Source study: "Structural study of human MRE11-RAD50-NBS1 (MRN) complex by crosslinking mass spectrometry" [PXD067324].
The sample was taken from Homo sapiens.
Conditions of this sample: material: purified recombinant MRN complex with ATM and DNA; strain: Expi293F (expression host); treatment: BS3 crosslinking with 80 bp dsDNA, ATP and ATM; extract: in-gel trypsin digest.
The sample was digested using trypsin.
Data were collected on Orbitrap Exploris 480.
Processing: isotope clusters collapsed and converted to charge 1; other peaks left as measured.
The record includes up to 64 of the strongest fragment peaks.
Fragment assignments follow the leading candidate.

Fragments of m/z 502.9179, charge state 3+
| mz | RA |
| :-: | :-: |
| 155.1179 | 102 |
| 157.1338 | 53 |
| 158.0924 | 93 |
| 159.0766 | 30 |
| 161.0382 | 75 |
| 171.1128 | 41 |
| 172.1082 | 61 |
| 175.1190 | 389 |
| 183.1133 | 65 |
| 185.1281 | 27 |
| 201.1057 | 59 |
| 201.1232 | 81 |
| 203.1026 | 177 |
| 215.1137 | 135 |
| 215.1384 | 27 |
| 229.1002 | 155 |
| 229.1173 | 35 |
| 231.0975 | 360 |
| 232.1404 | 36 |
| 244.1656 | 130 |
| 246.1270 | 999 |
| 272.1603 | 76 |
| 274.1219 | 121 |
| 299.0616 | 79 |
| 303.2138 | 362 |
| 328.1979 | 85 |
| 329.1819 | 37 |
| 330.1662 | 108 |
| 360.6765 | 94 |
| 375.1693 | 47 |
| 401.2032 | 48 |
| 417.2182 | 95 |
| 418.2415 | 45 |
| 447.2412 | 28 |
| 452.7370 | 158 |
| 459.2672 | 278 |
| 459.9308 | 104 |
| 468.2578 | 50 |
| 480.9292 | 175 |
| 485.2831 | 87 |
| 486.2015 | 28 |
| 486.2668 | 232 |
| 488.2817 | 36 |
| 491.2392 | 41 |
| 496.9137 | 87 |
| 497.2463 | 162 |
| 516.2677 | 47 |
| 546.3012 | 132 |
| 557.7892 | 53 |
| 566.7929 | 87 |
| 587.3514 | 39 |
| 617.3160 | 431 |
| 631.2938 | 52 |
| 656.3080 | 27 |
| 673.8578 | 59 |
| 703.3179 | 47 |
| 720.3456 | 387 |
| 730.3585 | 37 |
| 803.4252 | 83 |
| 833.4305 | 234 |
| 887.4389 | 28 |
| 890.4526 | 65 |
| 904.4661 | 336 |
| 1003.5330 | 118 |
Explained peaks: {"175.1190": "y1+", "303.2138": "y2+", "418.2415": "y3+", "546.3012": "y4+", "720.3456": "y5+", "360.6765": "y5++", "833.4305": "y6+", "417.2182": "y6++", "904.4661": "y7+", "452.7370": "y7++", "1003.5330": "y8+", "566.7929": "y9++", "617.3160": "y10++", "673.8578": "y11++", "274.1219": "b2+", "375.1693": "b3+", "158.0924": "y1-NH3+", "703.3179": "y5-NH3+", "887.4389": "y7-NH3+", "557.7892": "y9-H2O++", "486.2015": "b4-H2O+", "656.3080": "b6-H2O+", "246.1270": "a2+", "496.9137": "p-H2O+++", "497.2463": "p-NH3+++", "157.1338": "internal-AL-CO", "171.1128": "internal-VA", "185.1281": "internal-AL", "201.1232": "internal-EV-CO", "203.1026": "internal-TE-CO", "215.1384": "internal-LT", "229.1173": "internal-EV", "231.0975": "internal-TE", "330.1662": "internal-TEV", "401.2032": "internal-TEVA"}
First choice: C(cam)LTEVALC(pam)QDKR
Posterior probability: 90%
Elemental formula: C61H107N19O21S2
Theoretical neutral mass: 1505.7330 Da
Precursor mass error: -0.8 ppm
Intensity explained: 69%
Backbone bonds with an ion: 11 of 11
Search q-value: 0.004
Measured neutral mass: 1505.732 Da
Order taken from the database: none